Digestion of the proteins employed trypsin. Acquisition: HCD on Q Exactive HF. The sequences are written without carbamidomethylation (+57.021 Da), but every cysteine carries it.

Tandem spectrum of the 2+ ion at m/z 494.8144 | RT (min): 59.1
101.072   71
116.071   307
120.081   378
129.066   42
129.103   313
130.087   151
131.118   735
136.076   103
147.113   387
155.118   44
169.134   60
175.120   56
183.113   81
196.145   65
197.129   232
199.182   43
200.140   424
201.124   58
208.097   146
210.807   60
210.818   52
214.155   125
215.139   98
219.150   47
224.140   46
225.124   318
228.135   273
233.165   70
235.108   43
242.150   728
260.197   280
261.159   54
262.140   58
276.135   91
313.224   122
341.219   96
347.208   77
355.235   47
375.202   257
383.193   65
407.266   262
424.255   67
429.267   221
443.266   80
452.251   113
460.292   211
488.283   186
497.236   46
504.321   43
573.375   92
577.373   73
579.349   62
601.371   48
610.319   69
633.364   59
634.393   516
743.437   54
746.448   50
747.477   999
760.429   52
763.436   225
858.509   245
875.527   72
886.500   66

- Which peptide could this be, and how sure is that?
  LQLGGIFIK, 0.99

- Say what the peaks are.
  101.072	Q immonium
120.081	F immonium
129.103	y1-H2O
130.087	y1-NH3
147.113	y1
214.155	a2
224.140	b2-H2O
225.124	b2-NH3
228.135	int. LGG
233.165	int. IF-CO
242.150	b2
260.197	y2
261.159	int. IF
341.219	int. LGGI
355.235	b3
375.202	int. GGIF
407.266	y3
452.251	b5-NH3
577.373	y5
634.393	y6
747.477	y7
858.509	y8-NH3

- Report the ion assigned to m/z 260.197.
  m/z 260.197 is labelled y2, which refers to the last 2 residues (IK), charge 1+.

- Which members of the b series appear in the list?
  b2 and b3.

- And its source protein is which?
  Splicing factor 3A subunit 1 (LOC116294800, A0A6P8HPL6, Actinia tenebrosa), residues 718 to 726.